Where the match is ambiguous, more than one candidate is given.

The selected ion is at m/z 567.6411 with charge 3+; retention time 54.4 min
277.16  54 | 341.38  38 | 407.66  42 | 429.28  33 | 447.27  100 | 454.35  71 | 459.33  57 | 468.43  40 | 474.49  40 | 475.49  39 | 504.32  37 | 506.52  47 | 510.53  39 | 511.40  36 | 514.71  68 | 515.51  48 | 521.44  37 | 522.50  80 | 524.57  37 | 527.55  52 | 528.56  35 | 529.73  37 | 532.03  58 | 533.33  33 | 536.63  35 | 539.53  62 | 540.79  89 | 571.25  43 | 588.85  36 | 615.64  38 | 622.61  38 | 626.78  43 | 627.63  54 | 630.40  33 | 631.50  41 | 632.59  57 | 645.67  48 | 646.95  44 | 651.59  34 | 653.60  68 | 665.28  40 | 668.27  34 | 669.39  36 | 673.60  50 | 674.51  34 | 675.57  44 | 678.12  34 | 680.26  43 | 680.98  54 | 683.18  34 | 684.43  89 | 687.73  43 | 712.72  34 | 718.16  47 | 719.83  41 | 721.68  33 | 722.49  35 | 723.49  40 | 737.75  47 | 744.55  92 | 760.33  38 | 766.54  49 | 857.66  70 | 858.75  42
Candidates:
#1 LNILGQM[+15.9949]NQIIGQSR, probability 0.90
PTMs: oxidation on M7
Formula: C71H125N23O23S
Mass error: -1.4 ppm
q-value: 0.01
Measured neutral mass: 1699.901 Da
Matched peaks: 341.38: b3, 447.27: y4, 454.35: b4, 532.03: y9²⁺, 673.60: y6, 680.98: y12²⁺, 737.75: y13²⁺

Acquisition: Proteolytic enzyme: trypsin. Fragment tolerance: 0.5 m/z.